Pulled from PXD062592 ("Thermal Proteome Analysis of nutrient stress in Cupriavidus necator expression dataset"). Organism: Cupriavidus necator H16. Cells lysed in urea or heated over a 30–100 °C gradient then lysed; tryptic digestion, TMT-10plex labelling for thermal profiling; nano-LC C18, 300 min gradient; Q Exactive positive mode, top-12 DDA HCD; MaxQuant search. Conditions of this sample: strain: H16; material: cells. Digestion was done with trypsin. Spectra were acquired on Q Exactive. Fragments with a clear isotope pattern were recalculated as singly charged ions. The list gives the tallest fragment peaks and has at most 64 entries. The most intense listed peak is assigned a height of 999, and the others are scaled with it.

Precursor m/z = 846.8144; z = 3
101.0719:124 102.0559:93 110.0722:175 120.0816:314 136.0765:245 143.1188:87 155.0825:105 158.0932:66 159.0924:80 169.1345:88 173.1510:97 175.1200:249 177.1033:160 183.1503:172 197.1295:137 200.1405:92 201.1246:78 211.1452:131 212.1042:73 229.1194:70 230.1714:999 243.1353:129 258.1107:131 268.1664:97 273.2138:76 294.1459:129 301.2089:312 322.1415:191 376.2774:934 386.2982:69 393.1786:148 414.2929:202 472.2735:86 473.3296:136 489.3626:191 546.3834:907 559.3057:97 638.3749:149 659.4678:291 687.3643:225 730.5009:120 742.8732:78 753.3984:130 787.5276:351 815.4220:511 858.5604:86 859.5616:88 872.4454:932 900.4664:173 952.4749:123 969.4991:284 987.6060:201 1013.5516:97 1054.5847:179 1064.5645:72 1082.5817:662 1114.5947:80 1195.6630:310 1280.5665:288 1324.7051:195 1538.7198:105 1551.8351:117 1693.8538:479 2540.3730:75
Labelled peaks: 376.2774 (y1 +K(+229.16)), 489.3626 (y2 +L), 546.3834 (y3 +G), 659.4678 (y4 +I), 730.5009 (y5 +A), 787.5276 (y6 +G), 858.5604 (y7 +A), 987.6060 (y8 +E), 472.2735 (b3 +(+229.16)-GNA), 559.3057 (b4 +S), 687.3643 (b5 +Q), 815.4220 (b6 +Q), 872.4454 (b7 +G), 969.4991 (b8 +P), 1082.5817 (b9 +L), 1195.6630 (b10 +L), 1324.7051 (b11 +E), 1551.8351 (b13 +QV), 952.4749 (b8-NH3), 1064.5645 (b9-H2O), 1054.5847 (a9), 155.0825 (int. GP), 183.1503 (int. PL-CO), 201.1246 (int. VE-CO), 211.1452 (int. PL), 229.1194 (int. VE), 243.1353 (int. LE), 258.1107 (int. EQ), 268.1664 (int. GPL), 101.0719 (imm. Q), 102.0559 (imm. E), 230.1714 (whole tag), 859.5616 (y7 13C)
Ranked matches:
1. (+229.16)-GNASQQGPLLEQVEAGAIGLK(+229.16), 50%
2. (+229.16)-GNASQQGPILEQVEAGAIGLK(+229.16), 50%
Mass alone cannot separate the I and L versions.